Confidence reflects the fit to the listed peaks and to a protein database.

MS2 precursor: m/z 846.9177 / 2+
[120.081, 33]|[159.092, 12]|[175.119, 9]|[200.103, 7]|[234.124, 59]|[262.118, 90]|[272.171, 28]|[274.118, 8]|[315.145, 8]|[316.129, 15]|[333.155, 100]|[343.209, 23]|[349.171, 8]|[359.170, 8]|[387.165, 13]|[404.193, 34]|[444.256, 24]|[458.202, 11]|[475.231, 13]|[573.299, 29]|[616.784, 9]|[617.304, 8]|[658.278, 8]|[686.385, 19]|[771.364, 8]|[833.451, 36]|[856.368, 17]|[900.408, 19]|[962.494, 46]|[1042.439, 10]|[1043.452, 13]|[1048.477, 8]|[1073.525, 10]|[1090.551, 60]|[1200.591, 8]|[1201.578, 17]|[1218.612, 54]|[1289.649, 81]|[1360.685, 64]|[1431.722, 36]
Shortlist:
1) NFAAAQQEFLETAPR - 99%
Precursor error: -3.5 ppm | Intensity explained: 87% | Backbone bonds with an ion: 13 of 14 | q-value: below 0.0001 | From protein: DUF1190 domain-containing protein (Pden_1246, A1B1F7) | Protein positions: 63-77 | Species: Paracoccus denitrificans
Fragment assignments: y1 = 175.12 | y2 = 272.17 | y3 = 343.21 | y4 = 444.26 | y5 = 573.30 | y6 = 686.39 | y7 = 833.45 | y8 = 962.49 | y9 = 1090.55 | y10 = 1218.61 | y11 = 1289.65 | y12 = 1360.69 | y13 = 1431.72 | b2 = 262.12 | b3 = 333.16 | b4 = 404.19 | b5 = 475.23 | y9-17 = 1073.53 | y10-18 = 1200.59 | y10-17 = 1201.58 | b3-18 = 315.15 | b3-17 = 316.13 | b4-17 = 387.17 | b5-17 = 458.20 | a2 = 234.12 | int. AQ = 200.10 | immonium F = 120.08

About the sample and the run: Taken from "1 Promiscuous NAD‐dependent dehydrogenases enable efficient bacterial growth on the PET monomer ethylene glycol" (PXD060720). Sample source (organism): Paracoccus denitrificans SD1. Sample conditions: material: cells. Proteins were cut into peptides with trypsin. Tandem mass spectra were obtained on Orbitrap Exploris 480 by means of HCD fragmentation.